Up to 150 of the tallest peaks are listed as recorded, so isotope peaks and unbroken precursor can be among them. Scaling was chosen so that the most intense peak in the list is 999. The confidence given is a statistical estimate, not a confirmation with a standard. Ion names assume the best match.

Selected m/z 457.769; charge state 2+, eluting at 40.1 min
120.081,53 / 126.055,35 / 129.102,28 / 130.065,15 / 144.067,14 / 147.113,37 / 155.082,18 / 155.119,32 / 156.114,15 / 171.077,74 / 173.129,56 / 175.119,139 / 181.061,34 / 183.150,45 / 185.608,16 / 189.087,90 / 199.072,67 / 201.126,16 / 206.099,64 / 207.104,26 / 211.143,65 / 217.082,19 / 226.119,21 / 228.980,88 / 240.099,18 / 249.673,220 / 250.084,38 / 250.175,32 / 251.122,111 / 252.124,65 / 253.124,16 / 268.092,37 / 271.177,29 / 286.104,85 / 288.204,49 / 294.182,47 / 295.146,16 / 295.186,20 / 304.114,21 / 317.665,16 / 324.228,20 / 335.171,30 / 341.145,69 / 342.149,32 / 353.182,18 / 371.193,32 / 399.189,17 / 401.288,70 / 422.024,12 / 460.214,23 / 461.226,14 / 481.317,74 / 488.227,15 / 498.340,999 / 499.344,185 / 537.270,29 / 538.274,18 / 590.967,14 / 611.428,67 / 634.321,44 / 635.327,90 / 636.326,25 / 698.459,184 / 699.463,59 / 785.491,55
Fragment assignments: no ion series assigned
Sequences that fit: no peptide assigned
Observed mass: 913.523 Da

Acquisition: Sample details: organism: Metallosphaera javensis; material: whole cells; treatment: none (host monoculture). The digest was prepared with trypsin. Instrument: Orbitrap Exploris 480 (fragmentation by HCD).